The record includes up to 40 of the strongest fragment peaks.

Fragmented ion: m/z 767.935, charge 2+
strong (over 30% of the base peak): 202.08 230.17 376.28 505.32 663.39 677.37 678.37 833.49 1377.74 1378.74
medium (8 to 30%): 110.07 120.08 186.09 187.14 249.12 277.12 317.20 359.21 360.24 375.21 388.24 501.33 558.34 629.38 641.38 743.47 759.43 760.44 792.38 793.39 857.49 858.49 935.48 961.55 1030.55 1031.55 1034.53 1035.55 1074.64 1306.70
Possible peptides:
* (tmt)-ELGGEITTEK(tmt) - 0.50
* (tmt)-SALMAEAQQK(tmt) - 0.15
* something else - 0.35
Fragment annotation for the leading candidate: y(1) (376.28), y(2) (505.32), b(1) (359.21), b(8) (1030.55), a(3) (501.33), precursor-NH3++ (759.43), intact tag (230.17)

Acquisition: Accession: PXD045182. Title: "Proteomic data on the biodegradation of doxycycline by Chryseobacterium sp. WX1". Organism(s): Chryseobacterium sp. P567. Experimental condition: strain: WX1; material: cells; time: 24 h; medium: doxycycline degradation medium. Proteins were cut into peptides with trypsin. Precursors were fragmented using HCD; instrument: Orbitrap Exploris 480.